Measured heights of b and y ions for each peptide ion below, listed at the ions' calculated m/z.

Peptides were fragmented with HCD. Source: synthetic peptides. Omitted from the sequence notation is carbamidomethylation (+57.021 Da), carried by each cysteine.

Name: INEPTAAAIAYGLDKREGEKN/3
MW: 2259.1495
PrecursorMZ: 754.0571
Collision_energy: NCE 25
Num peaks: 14
228.134 250 b2
357.177 220 b3
430.733 10 y7^2+
654.831 10 y11^2+
690.349 30 y12^2+
746.891 30 y13^2+
782.410 70 y14^2+
817.928 100 y15^2+
853.447 60 y16^2+
860.458 20 y7
903.971 100 y17^2+
952.510 999 b10
1017.019 350 y19^2+
1074.040 170 y20^2+

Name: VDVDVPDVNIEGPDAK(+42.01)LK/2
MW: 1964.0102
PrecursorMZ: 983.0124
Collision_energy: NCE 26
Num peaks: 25
147.113 20 y1
215.103 200 b2
260.197 30 y2
314.171 170 b3
429.198 889 b4
430.302 30 y3
501.340 50 y4
528.266 270 b5
625.319 20 b6
713.419 70 y6
719.383 430 y13^2+
740.346 40 b7
768.917 70 y14^2+
770.441 250 y7
839.415 30 b8
899.483 220 y8
953.457 10 b9
1012.567 90 y9
1066.542 20 b10
1126.610 200 y10
1225.679 60 y11
1340.706 40 y12
1437.758 999 y13
1536.827 20 y14
1651.854 20 y15

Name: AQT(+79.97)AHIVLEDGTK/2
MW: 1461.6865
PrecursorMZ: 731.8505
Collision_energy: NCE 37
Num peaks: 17
147.113 589 y1
200.103 310 b2
248.160 220 y2
305.182 959 y3
381.117 60 b3
420.209 430 y4
506.277 250 y9^2+
541.796 70 y10^2+
549.251 380 y5
589.213 150 b5
662.336 689 y6
761.404 999 y7
801.365 70 b7
874.488 779 y8
914.450 50 b8
1011.547 559 y9
1082.584 210 y10

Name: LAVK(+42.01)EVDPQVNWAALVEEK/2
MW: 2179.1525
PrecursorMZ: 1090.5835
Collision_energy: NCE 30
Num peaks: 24
147.113 60 y1
185.128 240 b2
276.155 130 y2
284.197 150 b3
405.198 280 y3
454.302 350 b4
504.266 300 y4
583.345 440 b5
617.350 190 y5
682.413 220 b6
688.388 290 y6
692.367 60 y12^2+
759.425 250 y7
797.440 300 b7
945.504 170 y8
948.989 20 y16^2+
1059.547 310 y9
1121.620 30 b10
1158.615 120 y10
1286.674 30 y11
1383.727 999 y12
1498.754 410 y13
1597.822 160 y14
1726.865 130 y15